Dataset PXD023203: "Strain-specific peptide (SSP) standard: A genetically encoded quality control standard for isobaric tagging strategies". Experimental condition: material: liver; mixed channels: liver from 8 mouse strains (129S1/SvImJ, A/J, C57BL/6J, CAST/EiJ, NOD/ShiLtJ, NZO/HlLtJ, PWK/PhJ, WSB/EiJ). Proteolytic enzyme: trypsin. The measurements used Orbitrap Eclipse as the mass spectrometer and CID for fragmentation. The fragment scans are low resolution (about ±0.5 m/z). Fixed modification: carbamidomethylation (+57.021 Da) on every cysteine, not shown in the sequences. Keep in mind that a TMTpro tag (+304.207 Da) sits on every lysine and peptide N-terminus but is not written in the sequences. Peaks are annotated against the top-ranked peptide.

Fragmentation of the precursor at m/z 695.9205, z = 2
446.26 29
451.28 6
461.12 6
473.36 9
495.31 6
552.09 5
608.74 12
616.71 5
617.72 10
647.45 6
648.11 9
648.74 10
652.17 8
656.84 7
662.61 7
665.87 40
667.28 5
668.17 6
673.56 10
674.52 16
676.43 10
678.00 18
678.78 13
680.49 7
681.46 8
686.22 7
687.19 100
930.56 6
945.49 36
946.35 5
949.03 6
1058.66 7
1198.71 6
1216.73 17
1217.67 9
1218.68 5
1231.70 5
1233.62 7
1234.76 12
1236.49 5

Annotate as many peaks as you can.
y_4 at 446.26, y_8 at 930.56, b_1 +R at 461.12, b_5 at 945.49, b_5++ at 473.36, b_6 +L at 1058.66, b_8 +AS at 1216.73, b_3-NH3 at 686.22, b_8-H2O at 1198.71, precursor-H2O++ at 687.19, b_5 iso1 at 946.35, b_8 iso1 at 1217.67

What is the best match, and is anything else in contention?
RELLELASR - good, 90%

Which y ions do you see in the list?
y4 and y8.

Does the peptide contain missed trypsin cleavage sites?
1; cleavage was missed after R1.